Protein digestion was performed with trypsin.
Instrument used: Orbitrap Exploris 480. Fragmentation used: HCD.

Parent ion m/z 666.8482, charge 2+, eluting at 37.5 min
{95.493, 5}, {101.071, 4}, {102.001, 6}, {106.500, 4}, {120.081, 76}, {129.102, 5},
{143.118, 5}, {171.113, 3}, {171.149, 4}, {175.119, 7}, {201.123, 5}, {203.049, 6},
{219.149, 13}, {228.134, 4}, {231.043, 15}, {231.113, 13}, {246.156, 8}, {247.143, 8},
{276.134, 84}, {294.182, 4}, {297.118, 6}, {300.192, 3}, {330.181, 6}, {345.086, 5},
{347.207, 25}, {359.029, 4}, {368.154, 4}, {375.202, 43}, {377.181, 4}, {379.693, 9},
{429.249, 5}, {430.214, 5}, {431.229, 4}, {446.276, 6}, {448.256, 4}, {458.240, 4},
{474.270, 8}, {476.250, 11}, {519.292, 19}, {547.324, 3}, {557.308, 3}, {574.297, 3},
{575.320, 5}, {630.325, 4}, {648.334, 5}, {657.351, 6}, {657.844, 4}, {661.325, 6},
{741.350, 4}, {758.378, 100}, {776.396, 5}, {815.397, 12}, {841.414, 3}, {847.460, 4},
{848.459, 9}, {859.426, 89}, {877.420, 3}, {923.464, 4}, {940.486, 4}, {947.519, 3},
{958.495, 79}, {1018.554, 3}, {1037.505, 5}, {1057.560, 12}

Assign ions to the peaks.
175.12 → y1
246.16 → y2
574.30 → y5
661.33 → y6
758.38 → y7
379.69 → y7 2+
859.43 → y8
430.21 → y8 2+
1057.56 → y10
276.13 → b3
375.20 → b4
474.27 → b5
575.32 → b6
958.50 → b10
741.35 → y7-NH3
841.41 → y8-H2O
557.31 → b6-H2O
940.49 → b10-H2O
101.07 → a2
347.21 → a4
446.28 → a5
547.32 → a6
657.84 → prec-H2O 2+
201.12 → int. VT
219.15 → int. FV-CO
247.14 → int. FV
300.19 → int. VVT
120.08 → imm. F

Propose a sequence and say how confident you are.
GAFVVTPSAQEAR, 0.99

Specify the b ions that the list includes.
b3, b4, b5, b6 and b10.

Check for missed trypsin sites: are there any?
There are none.

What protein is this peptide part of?
Transcriptional regulator, GntR family (Pden_0680, A1AZU8), residues 64 to 76.

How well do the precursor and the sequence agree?
-1.1 ppm, based on a calculated m/z of 666.8490.